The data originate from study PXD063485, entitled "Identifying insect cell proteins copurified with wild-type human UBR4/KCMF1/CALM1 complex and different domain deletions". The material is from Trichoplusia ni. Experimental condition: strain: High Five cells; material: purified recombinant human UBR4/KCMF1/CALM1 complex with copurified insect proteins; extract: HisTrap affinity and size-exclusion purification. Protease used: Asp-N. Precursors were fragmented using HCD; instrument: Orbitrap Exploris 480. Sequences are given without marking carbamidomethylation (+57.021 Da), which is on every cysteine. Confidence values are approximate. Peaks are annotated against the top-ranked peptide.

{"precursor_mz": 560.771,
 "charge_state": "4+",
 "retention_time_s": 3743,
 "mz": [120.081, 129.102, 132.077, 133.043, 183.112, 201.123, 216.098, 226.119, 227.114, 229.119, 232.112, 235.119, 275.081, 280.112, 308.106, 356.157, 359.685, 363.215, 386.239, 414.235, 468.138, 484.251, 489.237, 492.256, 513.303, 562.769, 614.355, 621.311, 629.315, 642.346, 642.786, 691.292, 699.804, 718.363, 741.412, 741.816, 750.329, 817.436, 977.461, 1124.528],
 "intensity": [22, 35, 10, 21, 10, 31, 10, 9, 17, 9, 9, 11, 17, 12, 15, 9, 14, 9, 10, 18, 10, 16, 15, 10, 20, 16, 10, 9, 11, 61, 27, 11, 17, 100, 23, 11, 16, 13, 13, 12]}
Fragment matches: 718.363 y6, 642.346 b6, 201.123 internal-VT, 642.786 y10++, 741.412 b7, 120.081 Imm-F, 133.043 Imm-C(cam), 513.303 b5, 414.235 b4, 275.081 internal-NC, 227.114 y2, 699.804 y11++, 562.769 y9++, 750.329 y12++, 484.251 y4, 489.237 y8++, 308.106 internal-CF, 359.685 y6++, 977.461 y8, 817.436 y7, 1124.528 y9, 280.112 internal-CF-CO, 691.292 y11-NH3++, 629.315 internal-PHKEH, 235.119 internal-PH, 741.816 y12-NH3++, 386.239 a4, 468.138 internal-CFC, 183.112 internal-VT-H2O, 614.355 a6, 492.256 internal-PHKE, 216.098 internal-TN, 621.311 y5, 363.215 internal-PHK, 229.119 internal-VE, 226.119 b2-H2O, 356.157 y3
Suggested sequence: DKGIVEVTNCFCVPHKEHA
Probability correct: 98%
Modifications: only the fixed ones
Bonds covered: 14 of 18
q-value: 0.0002
Observed mass: 2239.055 Da
Residues whose order the peaks leave open: D1-I4, H18-A19